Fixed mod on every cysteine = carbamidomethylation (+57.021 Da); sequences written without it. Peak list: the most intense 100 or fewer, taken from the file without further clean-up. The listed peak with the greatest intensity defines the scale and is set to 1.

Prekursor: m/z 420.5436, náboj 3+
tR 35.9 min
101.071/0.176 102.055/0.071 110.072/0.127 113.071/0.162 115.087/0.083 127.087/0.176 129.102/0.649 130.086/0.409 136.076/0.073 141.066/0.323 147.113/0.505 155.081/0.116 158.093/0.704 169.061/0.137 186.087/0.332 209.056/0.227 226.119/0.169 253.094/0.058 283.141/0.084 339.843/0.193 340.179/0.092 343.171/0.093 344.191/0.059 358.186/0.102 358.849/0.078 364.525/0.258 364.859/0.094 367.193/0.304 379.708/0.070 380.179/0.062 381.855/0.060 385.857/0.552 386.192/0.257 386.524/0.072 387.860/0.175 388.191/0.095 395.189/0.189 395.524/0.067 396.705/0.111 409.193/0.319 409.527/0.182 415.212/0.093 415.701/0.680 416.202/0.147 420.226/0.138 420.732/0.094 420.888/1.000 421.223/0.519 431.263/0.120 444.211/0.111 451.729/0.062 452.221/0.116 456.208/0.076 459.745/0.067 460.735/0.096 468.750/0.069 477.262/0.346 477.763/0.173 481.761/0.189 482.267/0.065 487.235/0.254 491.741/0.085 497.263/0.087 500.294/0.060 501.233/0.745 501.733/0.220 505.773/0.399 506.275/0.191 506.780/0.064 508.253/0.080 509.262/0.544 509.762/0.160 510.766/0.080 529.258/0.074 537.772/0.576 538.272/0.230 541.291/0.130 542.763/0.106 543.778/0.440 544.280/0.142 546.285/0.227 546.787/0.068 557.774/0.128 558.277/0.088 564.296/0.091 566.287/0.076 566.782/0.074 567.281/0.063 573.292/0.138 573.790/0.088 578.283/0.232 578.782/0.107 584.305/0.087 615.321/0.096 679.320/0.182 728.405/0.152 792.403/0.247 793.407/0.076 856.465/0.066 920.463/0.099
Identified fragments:
- imm(Q), 101.071
- y1-18, 129.102
- y1-17, 130.086
- y1, 147.113
- a2, 158.093
- b2-17, 169.061
- b2, 186.087
- internal-AGP, 226.119
- internal-GPQ, 283.141
- y8(3+), 339.843
- y8(3+) 13C, 340.179
- y3-64, 344.191
- y9(3+), 358.849
- y6(2+), 396.705
- y7-18(2+), 451.729
- y7-17(2+), 452.221
- y7(2+), 460.735
- y8-64(2+), 477.262
- y8-64(2+) 13C, 477.763
- y4-64, 500.294
- y9-64(2+), 505.773
- y9-64(2+) 13C, 506.275
- y9-64(2+) 13C2, 506.780
- y8(2+), 509.262
- y8(2+) 13C, 509.762
- y9-17(2+), 529.258
- y9(2+), 537.772
- y9(2+) 13C, 538.272
- y10-64(2+), 541.291
- y4-18, 546.285
- y4, 564.296
- y10(2+), 573.292
- y10(2+) 13C, 573.790
- y5-64, 615.321
- y5, 679.320
- y6-64, 728.405
- y6, 792.403
- y6 13C, 793.407
- y7-64, 856.465
- y7, 920.463
Top hit: NAGPQIDRNM[+15.9949]K
Estimated probability: 0.99
Alternative assignments: none
Elemental formula: C50H86N18O18S | Theoretical neutral mass: 1258.6088 Da | Backbone bonds with an ion: 8 of 10 | Taxon: Homo sapiens

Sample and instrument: The sample analysed here came from Homo sapiens. Experimental condition: method: Q Exactive, LC-MS/MS. Peptides were produced with trypsin as the protease. Frag. method: HCD.